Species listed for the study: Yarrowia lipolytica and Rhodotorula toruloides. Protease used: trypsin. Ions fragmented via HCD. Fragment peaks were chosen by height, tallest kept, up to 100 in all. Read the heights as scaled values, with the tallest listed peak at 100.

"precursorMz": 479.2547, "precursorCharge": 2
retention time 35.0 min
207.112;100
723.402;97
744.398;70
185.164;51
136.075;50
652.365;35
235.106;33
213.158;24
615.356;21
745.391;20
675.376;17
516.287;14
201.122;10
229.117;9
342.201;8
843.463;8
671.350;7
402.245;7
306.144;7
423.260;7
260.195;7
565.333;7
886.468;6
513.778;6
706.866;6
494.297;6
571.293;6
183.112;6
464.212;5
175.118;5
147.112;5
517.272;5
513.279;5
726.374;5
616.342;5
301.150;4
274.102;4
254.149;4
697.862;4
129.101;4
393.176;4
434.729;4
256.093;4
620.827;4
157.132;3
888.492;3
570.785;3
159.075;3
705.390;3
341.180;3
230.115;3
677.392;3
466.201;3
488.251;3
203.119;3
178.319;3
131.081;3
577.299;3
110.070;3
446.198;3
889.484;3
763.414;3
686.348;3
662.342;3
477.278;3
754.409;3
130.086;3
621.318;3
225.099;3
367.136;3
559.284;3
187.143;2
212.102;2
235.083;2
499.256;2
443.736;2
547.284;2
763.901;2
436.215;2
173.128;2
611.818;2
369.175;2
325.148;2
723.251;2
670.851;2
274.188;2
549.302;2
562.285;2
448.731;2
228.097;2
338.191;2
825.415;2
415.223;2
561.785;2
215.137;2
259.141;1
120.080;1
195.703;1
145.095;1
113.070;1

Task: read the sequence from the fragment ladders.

Precursor (2+) at m/z 479.2547: neutral mass 956.495 Da.

From a start of water plus a proton (19.018), the y ions read from the C-terminal end:
y1 147.112: +128.094 = K
y2 260.195: +113.083 = L/I
y3 423.260: +163.065 = Y
y4 494.297: +71.037 = A
y5 565.333: +71.036 = A
y6 652.365: +87.032 = S
y7 723.402: +71.037 = A
y8 886.468: +163.066 = Y
What remains between the final y ion and the whole peptide (MH+)? 71.03 = A

b ions, from the N-terminus, starting at a proton (1.007):
b2 235.106: +234.099 = possibly A + Y, or F + S, or H + P (order not shown)
b3 306.144: +71.038 = A
b4 393.176: +87.032 = S
b5 464.212: +71.036 = A

The matched peptide is AYASAAYLK, calculated mass 956.497 Da. Caveat: nothing in these steps tells L from I.

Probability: 0.99
Explained peaks:
y1 147.112
y2 260.195
y3 423.260
y4 494.297
y5 565.333
y6 652.365
y7 723.402
y8 886.468
y8++ 443.736
b2 235.106
b3 306.144
b4 393.176
b5 464.212
y1-H2O 129.101
y1-NH3 130.086
y7-H2O 705.390
y8-H2O++ 434.729
b5-H2O 446.198
a2 207.112
a5 436.215
int AS-CO 131.081
int AS 159.075
int ASA-H2O 212.102
int ASA 230.115
int ASAA 301.150
imm(Y) 136.075